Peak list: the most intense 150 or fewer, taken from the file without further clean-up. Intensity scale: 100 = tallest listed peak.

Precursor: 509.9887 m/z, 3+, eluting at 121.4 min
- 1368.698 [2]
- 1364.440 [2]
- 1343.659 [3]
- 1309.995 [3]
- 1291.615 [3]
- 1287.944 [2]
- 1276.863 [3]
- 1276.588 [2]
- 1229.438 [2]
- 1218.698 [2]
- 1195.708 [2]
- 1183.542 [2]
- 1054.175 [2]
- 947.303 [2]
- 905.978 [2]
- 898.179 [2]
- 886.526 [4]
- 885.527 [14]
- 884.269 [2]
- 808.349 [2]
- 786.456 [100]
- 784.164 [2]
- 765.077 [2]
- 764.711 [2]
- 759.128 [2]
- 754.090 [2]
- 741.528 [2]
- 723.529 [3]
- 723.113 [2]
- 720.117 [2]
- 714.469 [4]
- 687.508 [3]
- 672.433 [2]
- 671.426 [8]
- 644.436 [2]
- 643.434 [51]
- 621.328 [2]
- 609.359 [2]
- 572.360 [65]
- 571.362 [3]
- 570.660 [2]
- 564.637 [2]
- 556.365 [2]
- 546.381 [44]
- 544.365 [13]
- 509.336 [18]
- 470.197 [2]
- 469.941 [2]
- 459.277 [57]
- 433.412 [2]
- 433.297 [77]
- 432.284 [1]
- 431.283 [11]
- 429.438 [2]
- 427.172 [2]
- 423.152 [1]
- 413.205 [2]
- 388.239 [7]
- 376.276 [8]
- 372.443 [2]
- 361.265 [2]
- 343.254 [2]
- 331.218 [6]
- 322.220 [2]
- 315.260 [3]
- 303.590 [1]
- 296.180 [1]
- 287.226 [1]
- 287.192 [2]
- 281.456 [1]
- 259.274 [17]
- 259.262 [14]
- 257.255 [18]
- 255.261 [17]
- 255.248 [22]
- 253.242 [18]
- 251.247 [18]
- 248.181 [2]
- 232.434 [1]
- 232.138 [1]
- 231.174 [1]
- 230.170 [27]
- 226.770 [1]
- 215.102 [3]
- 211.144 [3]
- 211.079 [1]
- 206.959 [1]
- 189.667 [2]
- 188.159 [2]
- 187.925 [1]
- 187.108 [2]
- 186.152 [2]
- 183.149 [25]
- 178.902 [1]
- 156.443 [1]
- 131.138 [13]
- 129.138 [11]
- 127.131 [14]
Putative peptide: (+229.16)-TGAIVDVPIGK(+229.16)
Conf.: secure, 99%
Modified residues: a TMT 6/10/11-plex tag on the N-terminus and a TMT 6/10/11-plex tag on K11
Monoisotopic mass: 1526.9438 Da
Mass error: +0.3 ppm
Matched intensity: 68%
From protein: ATP synthase subunit alpha (MGAL_10B056553, A0A8B6CRC1)
Position in protein: 132-142
Residues the ladder does not order: none
Labelled peaks: {"786.46": "b6", "433.30": "y2", "572.36": "b4", "459.28": "b3", "643.43": "y4", "546.38": "y3", "230.17": "intact tag", "183.15": "internal-PI-CO", "127.13": "tag reporter", "885.53": "b7", "131.14": "tag reporter", "544.37": "a4", "129.14": "tag reporter", "431.28": "a3", "376.28": "y1", "671.43": "b5", "388.24": "b2", "331.22": "b1", "886.53": "b7 iso1", "215.10": "internal-VD", "211.14": "internal-PI", "644.44": "y4 iso1", "187.11": "internal-VD-CO", "322.22": "y4++", "672.43": "b5 iso1", "432.28": "a3 iso1", "231.17": "intact tag iso1"}

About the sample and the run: The sample analysed here came from Mytilus galloprovincialis. Sample details: material: oocytes; multiplexed conditions: seawater control, DMSO 1.5 M, ethylene glycol 1.5 M, each cryoprotectant with flash freezing or monitored slow freezing; fraction: 5. Peptides were generated by digestion with trypsin. The instrument in this experiment was LTQ Orbitrap Elite.